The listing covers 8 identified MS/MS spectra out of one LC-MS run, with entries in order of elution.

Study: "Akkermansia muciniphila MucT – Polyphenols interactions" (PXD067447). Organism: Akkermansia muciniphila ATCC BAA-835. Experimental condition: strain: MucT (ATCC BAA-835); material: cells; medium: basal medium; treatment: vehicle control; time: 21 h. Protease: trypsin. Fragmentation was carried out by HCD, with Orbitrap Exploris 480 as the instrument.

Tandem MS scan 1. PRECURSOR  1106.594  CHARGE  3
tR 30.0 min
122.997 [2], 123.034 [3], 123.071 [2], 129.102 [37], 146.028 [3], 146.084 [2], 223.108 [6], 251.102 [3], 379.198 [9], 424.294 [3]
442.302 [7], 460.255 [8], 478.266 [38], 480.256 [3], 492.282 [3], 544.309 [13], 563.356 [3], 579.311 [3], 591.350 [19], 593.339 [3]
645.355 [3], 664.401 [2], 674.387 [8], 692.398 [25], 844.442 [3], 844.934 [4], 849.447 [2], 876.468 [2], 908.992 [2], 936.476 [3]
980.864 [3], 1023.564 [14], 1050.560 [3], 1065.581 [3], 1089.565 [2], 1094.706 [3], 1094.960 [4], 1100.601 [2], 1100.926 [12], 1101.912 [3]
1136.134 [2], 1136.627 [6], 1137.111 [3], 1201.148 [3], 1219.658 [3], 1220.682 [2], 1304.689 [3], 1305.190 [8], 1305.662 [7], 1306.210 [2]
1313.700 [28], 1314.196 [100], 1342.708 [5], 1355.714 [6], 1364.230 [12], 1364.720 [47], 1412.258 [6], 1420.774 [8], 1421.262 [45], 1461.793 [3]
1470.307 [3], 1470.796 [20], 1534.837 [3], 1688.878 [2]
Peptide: SYKVLTPEEAASLIKHGHHIGLSGFTPAGTAK
Match confidence: good
Modifications: none | Theoretical neutral mass: 3316.7568 Da | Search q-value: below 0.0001 | Taxon: Akkermansia muciniphila | Residues the ladder does not order: S1-Y2, P7-E9, A11-K15, H16-H19, I20-L22, G24-F25, P27-K32
Assignments:
122.997 [2] "?", 123.034 [3] "?", 123.071 [2] "?", 129.102 [37] "y1-H2O+", 146.028 [3] "?", 146.084 [2] "?", 223.108 [6] "a2+", 251.102 [3] "b2+", 379.198 [9] "b3+", 424.294 [3] "?"
442.302 [7] "KVLT internal", 460.255 [8] "b4-H2O+", 478.266 [38] "b4+", 480.256 [3] "?", 492.282 [3] "?", 544.309 [13] "y6+", 563.356 [3] "a5+", 579.311 [3] "?", 591.350 [19] "b5+", 593.339 [3] "?"
645.355 [3] "y7+", 664.401 [2] "a6+", 674.387 [8] "b6-H2O+", 692.398 [25] "b6+", 844.442 [3] "y17++", 844.934 [4] "?", 849.447 [2] "y9+", 876.468 [2] "?", 908.992 [2] "?", 936.476 [3] "y10+"
980.864 [3] "?", 1023.564 [14] "?", 1050.560 [3] "?", 1065.581 [3] "?", 1089.565 [2] "y12-NH3+", 1094.706 [3] "?", 1094.960 [4] "?", 1100.601 [2] "y22++", 1100.926 [12] "precursor-NH3+++", 1101.912 [3] "?"
1136.134 [2] "y23++", 1136.627 [6] "y23++ iso1", 1137.111 [3] "?", 1201.148 [3] "?", 1219.658 [3] "y13+", 1220.682 [2] "?", 1304.689 [3] "y26-H2O++", 1305.190 [8] "y26-NH3++", 1305.662 [7] "?", 1306.210 [2] "?"
1313.700 [28] "y26++", 1314.196 [100] "?", 1342.708 [5] "?", 1355.714 [6] "y27-NH3++", 1364.230 [12] "y27++", 1364.720 [47] "?", 1412.258 [6] "y28-NH3++", 1420.774 [8] "y28++", 1421.262 [45] "?", 1461.793 [3] "y29-NH3++"
1470.307 [3] "y29++", 1470.796 [20] "?", 1534.837 [3] "?", 1688.878 [2] "?"

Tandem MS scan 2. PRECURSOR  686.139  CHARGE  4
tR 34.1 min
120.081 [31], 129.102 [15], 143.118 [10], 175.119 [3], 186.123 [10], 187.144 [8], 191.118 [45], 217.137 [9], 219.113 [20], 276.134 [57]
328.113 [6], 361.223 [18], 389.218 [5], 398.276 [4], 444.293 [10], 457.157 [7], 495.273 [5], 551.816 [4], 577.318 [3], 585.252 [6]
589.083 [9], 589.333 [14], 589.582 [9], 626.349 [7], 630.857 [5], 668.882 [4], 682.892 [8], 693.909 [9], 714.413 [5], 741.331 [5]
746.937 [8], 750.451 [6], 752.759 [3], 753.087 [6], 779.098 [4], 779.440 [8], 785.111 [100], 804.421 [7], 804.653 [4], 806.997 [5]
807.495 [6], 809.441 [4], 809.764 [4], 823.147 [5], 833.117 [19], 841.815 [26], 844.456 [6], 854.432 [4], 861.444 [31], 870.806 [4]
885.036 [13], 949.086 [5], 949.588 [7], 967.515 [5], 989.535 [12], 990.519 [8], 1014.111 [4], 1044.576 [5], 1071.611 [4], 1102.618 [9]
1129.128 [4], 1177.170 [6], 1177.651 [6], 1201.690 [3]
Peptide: AFGLPDDEKGVLIGKVLKGSSADGVLR
Match confidence: firm
Modifications: none | Theoretical neutral mass: 2740.5123 Da | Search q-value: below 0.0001 | Taxon: Akkermansia muciniphila | Residues the ladder does not order: A1-F2, D7-E8, G10-V11, G14-K15, S20-D23, G24-L26
Assignments:
120.081 [31] "immonium F", 129.102 [15] "?", 143.118 [10] "?", 175.119 [3] "y1+", 186.123 [10] "KG internal", 187.144 [8] "?", 191.118 [45] "a2+", 217.137 [9] "?", 219.113 [20] "b2+", 276.134 [57] "b3+"
328.113 [6] "PDD internal", 361.223 [18] "a4+", 389.218 [5] "b4+", 398.276 [4] "KGVL internal", 444.293 [10] "y4+", 457.157 [7] "PDDE internal", 495.273 [5] "y10++", 551.816 [4] "y11++", 577.318 [3] "?", 585.252 [6] "PDDEK internal"
589.083 [9] "?", 589.333 [14] "?", 589.582 [9] "?", 626.349 [7] "?", 630.857 [5] "?", 668.882 [4] "?", 682.892 [8] "?", 693.909 [9] "y14++", 714.413 [5] "y21+++", 741.331 [5] "?"
746.937 [8] "?", 750.451 [6] "y15++", 752.759 [3] "y22+++", 753.087 [6] "y22+++ iso1", 779.098 [4] "?", 779.440 [8] "?", 785.111 [100] "y23+++", 804.421 [7] "y8+", 804.653 [4] "?", 806.997 [5] "y16++"
807.495 [6] "y16++ iso1", 809.441 [4] "?", 809.764 [4] "?", 823.147 [5] "?", 833.117 [19] "?", 841.815 [26] "y25+++", 844.456 [6] "?", 854.432 [4] "?", 861.444 [31] "y9+", 870.806 [4] "?"
885.036 [13] "y18++", 949.086 [5] "y19++", 949.588 [7] "y19++ iso1", 967.515 [5] "?", 989.535 [12] "y10+", 990.519 [8] "?", 1014.111 [4] "?", 1044.576 [5] "?", 1071.611 [4] "?", 1102.618 [9] "y11+"
1129.128 [4] "?", 1177.170 [6] "y23++", 1177.651 [6] "?", 1201.690 [3] "y12+"

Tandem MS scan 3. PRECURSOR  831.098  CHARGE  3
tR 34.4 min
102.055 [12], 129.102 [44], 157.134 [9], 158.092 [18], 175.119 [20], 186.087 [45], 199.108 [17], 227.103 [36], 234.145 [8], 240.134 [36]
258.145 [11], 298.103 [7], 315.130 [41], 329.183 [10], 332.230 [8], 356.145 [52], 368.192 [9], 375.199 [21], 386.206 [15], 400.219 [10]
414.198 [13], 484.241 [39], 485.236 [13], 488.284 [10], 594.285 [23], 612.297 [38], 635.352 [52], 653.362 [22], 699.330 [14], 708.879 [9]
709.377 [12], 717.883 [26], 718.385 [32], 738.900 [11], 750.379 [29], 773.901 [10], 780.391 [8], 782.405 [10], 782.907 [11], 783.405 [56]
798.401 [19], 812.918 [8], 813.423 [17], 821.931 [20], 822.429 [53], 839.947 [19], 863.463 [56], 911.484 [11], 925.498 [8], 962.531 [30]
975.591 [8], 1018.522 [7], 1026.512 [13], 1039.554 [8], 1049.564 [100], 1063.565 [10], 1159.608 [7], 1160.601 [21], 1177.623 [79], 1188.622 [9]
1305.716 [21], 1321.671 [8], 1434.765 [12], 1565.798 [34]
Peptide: NAEVASAGILPFCQDTGTATIVGKK
Match confidence: good
Modifications: none | Theoretical neutral mass: 2490.2788 Da | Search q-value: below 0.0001 | Taxon: Akkermansia muciniphila | Residues the ladder does not order: N1-A2, S6-I9, P11-F12, C13-D15, T16-V22, G23-K25
Assignments:
102.055 [12] "immonium E", 129.102 [44] "y1-H2O+", 157.134 [9] "?", 158.092 [18] "a2+", 175.119 [20] "?", 186.087 [45] "b2+", 199.108 [17] "?", 227.103 [36] "?", 234.145 [8] "?", 240.134 [36] "VAS-H2O internal"
258.145 [11] "VAS internal", 298.103 [7] "b3-NH3+", 315.130 [41] "b3+", 329.183 [10] "VASA internal", 332.230 [8] "y3+", 356.145 [52] "?", 368.192 [9] "?", 375.199 [21] "?", 386.206 [15] "a4+", 400.219 [10] "?"
414.198 [13] "b4+", 484.241 [39] "?", 485.236 [13] "b5+", 488.284 [10] "?", 594.285 [23] "?", 612.297 [38] "?", 635.352 [52] "?", 653.362 [22] "?", 699.330 [14] "?", 708.879 [9] "?"
709.377 [12] "?", 717.883 [26] "?", 718.385 [32] "?", 738.900 [11] "?", 750.379 [29] "?", 773.901 [10] "?", 780.391 [8] "?", 782.405 [10] "?", 782.907 [11] "?", 783.405 [56] "y15++"
798.401 [19] "?", 812.918 [8] "?", 813.423 [17] "?", 821.931 [20] "?", 822.429 [53] "?", 839.947 [19] "y16++", 863.463 [56] "?", 911.484 [11] "?", 925.498 [8] "?", 962.531 [30] "?"
975.591 [8] "y10+", 1018.522 [7] "?", 1026.512 [13] "?", 1039.554 [8] "y21++", 1049.564 [100] "?", 1063.565 [10] "?", 1159.608 [7] "?", 1160.601 [21] "?", 1177.623 [79] "?", 1188.622 [9] "?"
1305.716 [21] "?", 1321.671 [8] "y13+", 1434.765 [12] "?", 1565.798 [34] "y15+"

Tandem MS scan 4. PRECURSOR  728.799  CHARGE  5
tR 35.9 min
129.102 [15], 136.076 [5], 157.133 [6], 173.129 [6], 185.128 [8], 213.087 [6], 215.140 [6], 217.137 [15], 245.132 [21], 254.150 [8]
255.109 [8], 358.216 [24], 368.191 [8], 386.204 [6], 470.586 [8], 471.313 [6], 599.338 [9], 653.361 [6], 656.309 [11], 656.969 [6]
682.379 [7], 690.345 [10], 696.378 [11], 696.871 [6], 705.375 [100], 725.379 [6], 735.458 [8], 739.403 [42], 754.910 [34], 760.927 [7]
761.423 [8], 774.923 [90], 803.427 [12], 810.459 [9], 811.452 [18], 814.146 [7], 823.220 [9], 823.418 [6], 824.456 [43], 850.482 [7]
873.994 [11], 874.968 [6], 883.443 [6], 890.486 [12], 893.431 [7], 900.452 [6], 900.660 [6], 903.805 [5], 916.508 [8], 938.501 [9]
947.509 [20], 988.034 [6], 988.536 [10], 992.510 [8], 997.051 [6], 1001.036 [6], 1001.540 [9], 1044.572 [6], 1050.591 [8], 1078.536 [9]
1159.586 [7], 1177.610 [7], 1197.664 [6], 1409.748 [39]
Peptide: MLLIGKPAPHFSANAVVNGTIVPDFSLDQFKGKK
Match confidence: good
Modifications: none | Theoretical neutral mass: 3638.9647 Da | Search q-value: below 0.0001 | Taxon: Akkermansia muciniphila | Residues the ladder does not order: M1-L2, I4-A13, G19-T20, P23-D24, S26-L27, Q29-K34
Assignments:
129.102 [15] "y1-H2O+", 136.076 [5] "?", 157.133 [6] "?", 173.129 [6] "?", 185.128 [8] "?", 213.087 [6] "PD internal", 215.140 [6] "TI internal", 217.137 [15] "a2+", 245.132 [21] "b2+", 254.150 [8] "?"
255.109 [8] "?", 358.216 [24] "b3+", 368.191 [8] "?", 386.204 [6] "NGTI internal", 470.586 [8] "y12+++", 471.313 [6] "?", 599.338 [9] "y10++", 653.361 [6] "?", 656.309 [11] "?", 656.969 [6] "?"
682.379 [7] "b13++", 690.345 [10] "?", 696.378 [11] "y12-H2O++", 696.871 [6] "?", 705.375 [100] "y12++", 725.379 [6] "?", 735.458 [8] "y6+", 739.403 [42] "b14++", 754.910 [34] "y13++", 760.927 [7] "?"
761.423 [8] "?", 774.923 [90] "b15++", 803.427 [12] "?", 810.459 [9] "?", 811.452 [18] "y14++", 814.146 [7] "?", 823.220 [9] "?", 823.418 [6] "?", 824.456 [43] "b16++", 850.482 [7] "y7+"
873.994 [11] "b17++", 874.968 [6] "?", 883.443 [6] "?", 890.486 [12] "y16++", 893.431 [7] "?", 900.452 [6] "?", 900.660 [6] "?", 903.805 [5] "?", 916.508 [8] "?", 938.501 [9] "y17-H2O++"
947.509 [20] "y17++", 988.034 [6] "y18-H2O++", 988.536 [10] "y18-NH3++", 992.510 [8] "?", 997.051 [6] "y18++", 1001.036 [6] "b20-H2O++", 1001.540 [9] "b20-NH3++", 1044.572 [6] "?", 1050.591 [8] "y9+", 1078.536 [9] "?"
1159.586 [7] "?", 1177.610 [7] "?", 1197.664 [6] "y10+", 1409.748 [39] "y12+"

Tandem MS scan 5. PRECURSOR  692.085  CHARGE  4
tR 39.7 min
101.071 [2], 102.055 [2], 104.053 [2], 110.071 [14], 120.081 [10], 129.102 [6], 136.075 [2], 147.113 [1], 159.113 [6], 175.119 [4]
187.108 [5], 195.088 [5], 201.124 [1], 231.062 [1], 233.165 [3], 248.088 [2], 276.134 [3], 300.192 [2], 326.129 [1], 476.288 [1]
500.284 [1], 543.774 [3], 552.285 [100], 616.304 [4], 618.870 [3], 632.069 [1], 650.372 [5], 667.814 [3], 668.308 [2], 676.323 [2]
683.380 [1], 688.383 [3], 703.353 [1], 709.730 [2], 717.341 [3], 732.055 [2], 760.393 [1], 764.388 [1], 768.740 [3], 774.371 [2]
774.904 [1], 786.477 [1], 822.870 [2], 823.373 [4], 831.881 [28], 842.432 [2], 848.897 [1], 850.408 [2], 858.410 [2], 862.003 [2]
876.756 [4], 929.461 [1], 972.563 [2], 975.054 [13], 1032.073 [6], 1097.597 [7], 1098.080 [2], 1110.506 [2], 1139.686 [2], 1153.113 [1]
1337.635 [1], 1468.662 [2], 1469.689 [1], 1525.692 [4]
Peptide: HGMNIFRIFDCVNDPRNMETSIR
Match confidence: firm
Modifications: none | Theoretical neutral mass: 2764.2996 Da | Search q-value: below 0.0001 | Taxon: Akkermansia muciniphila | Residues the ladder does not order: N4-D10, P15-R16, N17-E19, T20-I22
Assignments:
101.071 [2] "?", 102.055 [2] "immonium E", 104.053 [2] "immonium M", 110.071 [14] "immonium H", 120.081 [10] "immonium F", 129.102 [6] "?", 136.075 [2] "?", 147.113 [1] "?", 159.113 [6] "?", 175.119 [4] "y1+"
187.108 [5] "?", 195.088 [5] "b2+", 201.124 [1] "SI internal", 231.062 [1] "?", 233.165 [3] "?", 248.088 [2] "?", 276.134 [3] "?", 300.192 [2] "?", 326.129 [1] "b3+", 476.288 [1] "y4+"
500.284 [1] "?", 543.774 [3] "y9-NH3++", 552.285 [100] "y9++", 616.304 [4] "b10++", 618.870 [3] "?", 632.069 [1] "?", 650.372 [5] "?", 667.814 [3] "b11++", 668.308 [2] "?", 676.323 [2] "?"
683.380 [1] "?", 688.383 [3] "?", 703.353 [1] "?", 709.730 [2] "?", 717.341 [3] "b12++", 732.055 [2] "?", 760.393 [1] "?", 764.388 [1] "?", 768.740 [3] "?", 774.371 [2] "b13++"
774.904 [1] "?", 786.477 [1] "?", 822.870 [2] "b14-H2O++", 823.373 [4] "b14-NH3++", 831.881 [28] "b14++", 842.432 [2] "?", 848.897 [1] "?", 850.408 [2] "y7+", 858.410 [2] "?", 862.003 [2] "?"
876.756 [4] "y22+++", 929.461 [1] "?", 972.563 [2] "?", 975.054 [13] "?", 1032.073 [6] "?", 1097.597 [7] "?", 1098.080 [2] "?", 1110.506 [2] "?", 1139.686 [2] "?", 1153.113 [1] "?"
1337.635 [1] "?", 1468.662 [2] "?", 1469.689 [1] "?", 1525.692 [4] "?"

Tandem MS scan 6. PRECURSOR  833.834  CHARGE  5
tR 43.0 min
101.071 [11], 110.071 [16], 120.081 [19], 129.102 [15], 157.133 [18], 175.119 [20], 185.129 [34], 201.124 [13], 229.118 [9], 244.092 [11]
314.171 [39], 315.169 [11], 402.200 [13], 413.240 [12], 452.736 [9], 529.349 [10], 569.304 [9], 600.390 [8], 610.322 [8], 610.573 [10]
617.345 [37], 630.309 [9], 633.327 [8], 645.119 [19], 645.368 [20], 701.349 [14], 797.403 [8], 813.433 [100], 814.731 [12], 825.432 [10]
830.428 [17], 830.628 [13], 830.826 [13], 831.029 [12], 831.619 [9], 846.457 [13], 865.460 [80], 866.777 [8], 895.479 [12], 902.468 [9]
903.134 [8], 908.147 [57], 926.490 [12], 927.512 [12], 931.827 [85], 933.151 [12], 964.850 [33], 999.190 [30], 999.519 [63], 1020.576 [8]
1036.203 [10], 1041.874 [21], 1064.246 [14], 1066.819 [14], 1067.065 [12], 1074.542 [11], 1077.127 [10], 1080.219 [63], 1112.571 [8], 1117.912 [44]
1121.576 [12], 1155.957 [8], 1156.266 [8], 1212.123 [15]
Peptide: LAEVSSNIIDQCVAQGVPFGREYGGLLDNRSFGGAQLKR
Match confidence: good
Modifications: none | Theoretical neutral mass: 4164.1175 Da | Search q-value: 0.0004 | Taxon: Akkermansia muciniphila | Residues the ladder does not order: L1-A2, S5-N7, P18-E22, Y23-D28, N29-K38
Assignments:
101.071 [11] "immonium Q", 110.071 [16] "?", 120.081 [19] "immonium F", 129.102 [15] "?", 157.133 [18] "a2+", 175.119 [20] "y1+", 185.129 [34] "b2+", 201.124 [13] "EV-CO internal", 229.118 [9] "EV internal", 244.092 [11] "DQ internal"
314.171 [39] "b3+", 315.169 [11] "SNI internal", 402.200 [13] "SSNI internal", 413.240 [12] "b4+", 452.736 [9] "?", 529.349 [10] "?", 569.304 [9] "b6-H2O+", 600.390 [8] "?", 610.322 [8] "?", 610.573 [10] "?"
617.345 [37] "y11++", 630.309 [9] "?", 633.327 [8] "?", 645.119 [19] "?", 645.368 [20] "?", 701.349 [14] "b7+", 797.403 [8] "b8-NH3+", 813.433 [100] "y22+++", 814.731 [12] "?", 825.432 [10] "?"
830.428 [17] "precursor-NH3^5", 830.628 [13] "precursor-NH3^5 iso1", 830.826 [13] "precursor-NH3^5 iso2", 831.029 [12] "precursor-NH3^5 iso3", 831.619 [9] "?", 846.457 [13] "y23+++", 865.460 [80] "y24+++", 866.777 [8] "?", 895.479 [12] "?", 902.468 [9] "?"
903.134 [8] "?", 908.147 [57] "y25+++", 926.490 [12] "y17++", 927.512 [12] "b9+", 931.827 [85] "y26+++", 933.151 [12] "?", 964.850 [33] "y27+++", 999.190 [30] "y28+++", 999.519 [63] "y28+++ iso1", 1020.576 [8] "?"
1036.203 [10] "?", 1041.874 [21] "y29+++", 1064.246 [14] "?", 1066.819 [14] "?", 1067.065 [12] "?", 1074.542 [11] "?", 1077.127 [10] "?", 1080.219 [63] "y30+++", 1112.571 [8] "?", 1117.912 [44] "y31+++"
1121.576 [12] "?", 1155.957 [8] "?", 1156.266 [8] "?", 1212.123 [15] "?"

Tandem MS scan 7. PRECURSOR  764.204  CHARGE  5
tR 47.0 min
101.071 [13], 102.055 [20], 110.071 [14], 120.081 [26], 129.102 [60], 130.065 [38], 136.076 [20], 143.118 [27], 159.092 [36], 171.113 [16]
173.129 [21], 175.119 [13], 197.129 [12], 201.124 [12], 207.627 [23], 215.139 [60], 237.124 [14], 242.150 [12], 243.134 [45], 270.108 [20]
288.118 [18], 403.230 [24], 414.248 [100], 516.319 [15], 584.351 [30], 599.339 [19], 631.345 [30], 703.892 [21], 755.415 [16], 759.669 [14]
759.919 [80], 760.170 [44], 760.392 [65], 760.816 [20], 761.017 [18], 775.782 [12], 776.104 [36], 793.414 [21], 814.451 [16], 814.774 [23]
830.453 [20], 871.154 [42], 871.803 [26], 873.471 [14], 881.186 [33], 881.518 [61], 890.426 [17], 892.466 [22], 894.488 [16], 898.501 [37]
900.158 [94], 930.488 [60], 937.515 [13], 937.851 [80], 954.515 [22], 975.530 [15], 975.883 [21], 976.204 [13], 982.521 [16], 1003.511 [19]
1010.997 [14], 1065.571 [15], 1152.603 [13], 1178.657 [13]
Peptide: KAMMEDIAILTGGKCITEDLGIKLENVGIEDLGQAK
Match confidence: good
Modifications: none | Theoretical neutral mass: 3815.9723 Da | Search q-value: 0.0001 | Taxon: Akkermansia muciniphila | Residues the ladder does not order: K1-A8, L10-D19, L20-I22, K23-V27, G33-K36
Assignments:
101.071 [13] "immonium Q", 102.055 [20] "immonium E", 110.071 [14] "?", 120.081 [26] "?", 129.102 [60] "y1-H2O+", 130.065 [38] "?", 136.076 [20] "?", 143.118 [27] "?", 159.092 [36] "?", 171.113 [16] "?"
173.129 [21] "?", 175.119 [13] "?", 197.129 [12] "?", 201.124 [12] "y2-NH3+", 207.627 [23] "?", 215.139 [60] "?", 237.124 [14] "?", 242.150 [12] "?", 243.134 [45] "?", 270.108 [20] "?"
288.118 [18] "?", 403.230 [24] "y4+", 414.248 [100] "?", 516.319 [15] "y5+", 584.351 [30] "?", 599.339 [19] "?", 631.345 [30] "y6+", 703.892 [21] "?", 755.415 [16] "?", 759.669 [14] "?"
759.919 [80] "?", 760.170 [44] "?", 760.392 [65] "y7+", 760.816 [20] "precursor-NH3^5", 761.017 [18] "precursor-NH3^5 iso1", 775.782 [12] "?", 776.104 [36] "?", 793.414 [21] "?", 814.451 [16] "?", 814.774 [23] "?"
830.453 [20] "?", 871.154 [42] "?", 871.803 [26] "?", 873.471 [14] "y8+", 881.186 [33] "?", 881.518 [61] "?", 890.426 [17] "b8+", 892.466 [22] "?", 894.488 [16] "?", 898.501 [37] "?"
900.158 [94] "?", 930.488 [60] "y9+", 937.515 [13] "?", 937.851 [80] "?", 954.515 [22] "?", 975.530 [15] "?", 975.883 [21] "?", 976.204 [13] "?", 982.521 [16] "?", 1003.511 [19] "b9+"
1010.997 [14] "b19++", 1065.571 [15] "?", 1152.603 [13] "b22++", 1178.657 [13] "?"

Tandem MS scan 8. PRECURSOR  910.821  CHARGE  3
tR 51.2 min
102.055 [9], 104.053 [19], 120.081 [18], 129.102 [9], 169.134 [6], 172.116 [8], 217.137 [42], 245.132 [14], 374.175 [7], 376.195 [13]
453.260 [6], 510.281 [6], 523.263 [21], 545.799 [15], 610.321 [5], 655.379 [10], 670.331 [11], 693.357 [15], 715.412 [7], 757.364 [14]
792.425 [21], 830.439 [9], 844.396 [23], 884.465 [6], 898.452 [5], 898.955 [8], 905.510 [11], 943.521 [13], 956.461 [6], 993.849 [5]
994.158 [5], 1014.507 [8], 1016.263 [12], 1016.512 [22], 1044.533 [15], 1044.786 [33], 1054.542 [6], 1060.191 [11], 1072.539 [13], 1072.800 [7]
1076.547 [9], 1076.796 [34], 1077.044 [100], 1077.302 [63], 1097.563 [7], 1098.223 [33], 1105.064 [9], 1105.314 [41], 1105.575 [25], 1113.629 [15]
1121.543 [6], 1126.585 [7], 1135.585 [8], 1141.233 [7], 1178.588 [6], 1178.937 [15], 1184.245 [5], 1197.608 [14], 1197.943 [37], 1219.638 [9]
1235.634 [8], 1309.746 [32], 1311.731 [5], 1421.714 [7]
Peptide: HIDDLVVLNAEMAPVGIIDLQDLAR
Match confidence: good
Modifications: none | Theoretical neutral mass: 2729.4422 Da | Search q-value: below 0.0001 | Taxon: Akkermansia muciniphila | Residues the ladder does not order: H1-V6, M12-A13, P14-V15, G16-I17, L20-R25
Assignments:
102.055 [9] "immonium E", 104.053 [19] "immonium M", 120.081 [18] "?", 129.102 [9] "?", 169.134 [6] "?", 172.116 [8] "?", 217.137 [42] "?", 245.132 [14] "?", 374.175 [7] "?", 376.195 [13] "?"
453.260 [6] "b8++", 510.281 [6] "b9++", 523.263 [21] "?", 545.799 [15] "b10++", 610.321 [5] "b11++", 655.379 [10] "y12++", 670.331 [11] "?", 693.357 [15] "b6+", 715.412 [7] "y6+", 757.364 [14] "?"
792.425 [21] "b7+", 830.439 [9] "y7+", 844.396 [23] "?", 884.465 [6] "?", 898.452 [5] "?", 898.955 [8] "?", 905.510 [11] "b8+", 943.521 [13] "y8+", 956.461 [6] "?", 993.849 [5] "?"
994.158 [5] "?", 1014.507 [8] "?", 1016.263 [12] "?", 1016.512 [22] "?", 1044.533 [15] "?", 1044.786 [33] "?", 1054.542 [6] "?", 1060.191 [11] "?", 1072.539 [13] "?", 1072.800 [7] "?"
1076.547 [9] "?", 1076.796 [34] "?", 1077.044 [100] "?", 1077.302 [63] "?", 1097.563 [7] "?", 1098.223 [33] "?", 1105.064 [9] "?", 1105.314 [41] "?", 1105.575 [25] "?", 1113.629 [15] "y10+"
1121.543 [6] "?", 1126.585 [7] "?", 1135.585 [8] "?", 1141.233 [7] "?", 1178.588 [6] "?", 1178.937 [15] "?", 1184.245 [5] "?", 1197.608 [14] "?", 1197.943 [37] "?", 1219.638 [9] "b11+"
1235.634 [8] "?", 1309.746 [32] "y12+", 1311.731 [5] "?", 1421.714 [7] "b13+"